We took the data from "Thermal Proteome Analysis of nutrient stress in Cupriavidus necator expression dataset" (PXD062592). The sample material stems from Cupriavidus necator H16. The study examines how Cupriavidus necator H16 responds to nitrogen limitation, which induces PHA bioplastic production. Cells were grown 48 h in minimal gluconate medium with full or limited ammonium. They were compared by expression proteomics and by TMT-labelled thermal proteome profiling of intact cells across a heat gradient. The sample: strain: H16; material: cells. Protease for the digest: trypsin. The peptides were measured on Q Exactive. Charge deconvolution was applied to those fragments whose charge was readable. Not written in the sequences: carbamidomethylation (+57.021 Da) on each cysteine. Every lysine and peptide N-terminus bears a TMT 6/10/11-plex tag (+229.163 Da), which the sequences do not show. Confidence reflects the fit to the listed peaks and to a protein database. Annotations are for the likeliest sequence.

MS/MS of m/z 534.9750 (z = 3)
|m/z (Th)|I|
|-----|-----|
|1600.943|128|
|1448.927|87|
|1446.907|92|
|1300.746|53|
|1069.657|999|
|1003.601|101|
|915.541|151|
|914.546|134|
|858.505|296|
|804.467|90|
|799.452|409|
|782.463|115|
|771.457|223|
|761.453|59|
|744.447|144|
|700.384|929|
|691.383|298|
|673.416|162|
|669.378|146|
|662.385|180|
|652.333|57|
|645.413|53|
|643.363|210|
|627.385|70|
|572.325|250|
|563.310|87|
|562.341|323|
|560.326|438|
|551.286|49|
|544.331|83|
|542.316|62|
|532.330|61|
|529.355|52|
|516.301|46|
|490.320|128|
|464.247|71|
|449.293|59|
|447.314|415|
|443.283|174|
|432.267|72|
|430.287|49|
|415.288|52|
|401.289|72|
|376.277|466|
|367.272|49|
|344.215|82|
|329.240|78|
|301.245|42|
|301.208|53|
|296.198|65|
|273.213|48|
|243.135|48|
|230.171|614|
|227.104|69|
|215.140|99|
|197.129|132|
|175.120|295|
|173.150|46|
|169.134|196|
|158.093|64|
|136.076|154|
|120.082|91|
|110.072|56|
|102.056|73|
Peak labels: 376.277 -> y1, 447.314 -> y2, 562.341 -> y3, 691.383 -> y4, 804.467 -> y5, 516.301 -> y8++, 329.240 -> b1, 443.283 -> b2, 572.325 -> b3, 643.363 -> b4, 700.384 -> b5, 799.452 -> b6, 430.287 -> y2-NH3, 301.245 -> a1, 415.288 -> a2, 544.331 -> a3, 771.457 -> a6, 102.056 -> imm(E), 230.171 -> intact tag
Leading candidate: VNEAGVIEDAK [confident, 99%]
Calculated monoisotopic mass: 1601.9030 Da
Share of listed intensity explained: 46%
Backbone bonds with an ion: 10 of 10
Protein: Iron-sulfur cluster assembly scaffold protein IscU (iscU, Q0KCH1)
Position in protein: 47-57
Organism: Cupriavidus necator
Precursor neutral mass: 1601.903 Da